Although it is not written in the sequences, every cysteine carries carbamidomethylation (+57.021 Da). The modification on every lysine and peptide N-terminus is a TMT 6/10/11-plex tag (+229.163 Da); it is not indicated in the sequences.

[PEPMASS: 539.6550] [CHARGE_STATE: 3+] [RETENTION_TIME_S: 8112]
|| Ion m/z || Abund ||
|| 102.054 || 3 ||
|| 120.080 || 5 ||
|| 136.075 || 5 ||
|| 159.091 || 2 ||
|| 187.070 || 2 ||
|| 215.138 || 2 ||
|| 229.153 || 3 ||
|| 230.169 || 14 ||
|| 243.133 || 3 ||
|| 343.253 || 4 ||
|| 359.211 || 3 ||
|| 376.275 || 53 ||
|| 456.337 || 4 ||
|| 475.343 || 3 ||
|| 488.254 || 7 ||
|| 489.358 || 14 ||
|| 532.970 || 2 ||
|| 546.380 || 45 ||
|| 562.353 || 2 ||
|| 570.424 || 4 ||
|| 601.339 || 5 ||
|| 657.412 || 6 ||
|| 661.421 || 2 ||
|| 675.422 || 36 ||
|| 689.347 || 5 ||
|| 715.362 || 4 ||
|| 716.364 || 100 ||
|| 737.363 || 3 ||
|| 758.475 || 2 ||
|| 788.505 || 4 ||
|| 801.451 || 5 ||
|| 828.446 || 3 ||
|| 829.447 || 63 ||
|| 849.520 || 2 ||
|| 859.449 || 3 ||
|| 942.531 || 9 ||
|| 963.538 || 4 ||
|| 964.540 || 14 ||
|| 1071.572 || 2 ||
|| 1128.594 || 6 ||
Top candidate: EEIDIIEGIK
Confidence: 99%
Calculated mass: 1615.9438 Da; Mass error: -0.4 ppm; Cleavages seen: 9 of 9; Protein's organism: Felis catus; Measured neutral mass: 1615.943 Da
Peak identities:
102.054	immonium E
187.070	int(EG)
215.138	int(EI-28)
230.169	tag ion
243.133	int(EI)
359.211	b1
376.275	y1
488.254	b2
489.358	y2
546.380	y3
601.339	b3
657.412	y4-18
675.422	y4
716.364	b4
788.505	y5
801.451	a5
829.447	b5
942.531	b6
1071.572	b7
1128.594	b8

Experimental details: The origin of the sample is Felis catus. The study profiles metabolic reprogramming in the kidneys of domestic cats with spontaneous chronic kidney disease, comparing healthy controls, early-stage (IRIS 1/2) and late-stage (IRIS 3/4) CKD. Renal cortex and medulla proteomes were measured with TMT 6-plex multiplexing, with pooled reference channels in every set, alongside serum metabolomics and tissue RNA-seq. The sample: material: kidney cortex. Peptides were produced with trypsin as the protease. Measured on Orbitrap Fusion Lumos.